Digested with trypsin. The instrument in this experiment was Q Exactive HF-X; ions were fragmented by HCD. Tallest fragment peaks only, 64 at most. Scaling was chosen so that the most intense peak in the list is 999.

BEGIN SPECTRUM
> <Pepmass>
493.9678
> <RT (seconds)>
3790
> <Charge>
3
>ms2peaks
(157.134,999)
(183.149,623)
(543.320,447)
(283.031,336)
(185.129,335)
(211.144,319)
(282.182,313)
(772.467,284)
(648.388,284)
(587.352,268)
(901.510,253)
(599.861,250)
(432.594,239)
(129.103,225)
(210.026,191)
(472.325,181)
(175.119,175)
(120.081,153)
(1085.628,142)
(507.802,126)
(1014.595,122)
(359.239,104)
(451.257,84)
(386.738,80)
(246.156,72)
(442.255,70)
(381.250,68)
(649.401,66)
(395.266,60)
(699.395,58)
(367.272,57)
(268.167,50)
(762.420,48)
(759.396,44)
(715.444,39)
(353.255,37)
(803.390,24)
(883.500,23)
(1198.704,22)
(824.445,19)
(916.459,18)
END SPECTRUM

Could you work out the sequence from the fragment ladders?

For precursor m/z 493.9678 and charge 3+: neutral mass 1478.882 Da.

y fragments, read from the C-terminus, starting with one water and one proton (19.018):
y1 175.119: +156.101 = R
y2 246.156: +71.037 = A
y3 359.239: +113.083 = L/I
y4 472.325: +113.086 = L/I
y5 587.352: +115.027 = D
y6 715.444: +128.092 = K
y7 772.467: +57.023 = G
y8 901.510: +129.043 = E
y9 1014.595: +113.085 = L/I
y10 1085.628: +71.033 = A
Step from the final y ion to the whole peptide (MH+): 394.26 = residues not identified by this step

Starting from a proton (1.007), the b series reads from the N-terminus:
b2 185.129: +184.122 = a gap that fits A + L/I (order open)
b3 282.182: +97.053 = P
b4 395.266: +113.084 = L/I

What the steps support is <184.122>PLALEGKDLLAR; they leave the rest open. Read L as L or I.

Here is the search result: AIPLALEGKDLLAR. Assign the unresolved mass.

Gap 184.122 -> AI (184.121)
Calculated mass 1478.882 Da; observed 1478.882 Da.

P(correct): 0.99
Peaks accounted for:
| m/z | ion |
|---|---|
| 157.134 | a(2) |
| 175.119 | y(1) |
| 183.149 | internal IP-28 |
| 185.129 | b(2) |
| 211.144 | internal IP |
| 246.156 | y(2) |
| 282.182 | b(3) |
| 359.239 | y(3) |
| 367.272 | a(4) |
| 386.738 | y(7)^2 |
| 395.266 | b(4) |
| 432.594 | y(12)^3 |
| 442.255 | y(8)-18^2 |
| 451.257 | y(8)^2 |
| 472.325 | y(4) |
| 507.802 | y(9)^2 |
| 543.320 | y(10)^2 |
| 587.352 | y(5) |
| 599.861 | y(11)^2 |
| 648.388 | y(12)^2 |
| 715.444 | y(6) |
| 772.467 | y(7) |
| 883.500 | y(8)-18 |
| 901.510 | y(8) |
| 1014.595 | y(9) |
| 1085.628 | y(10) |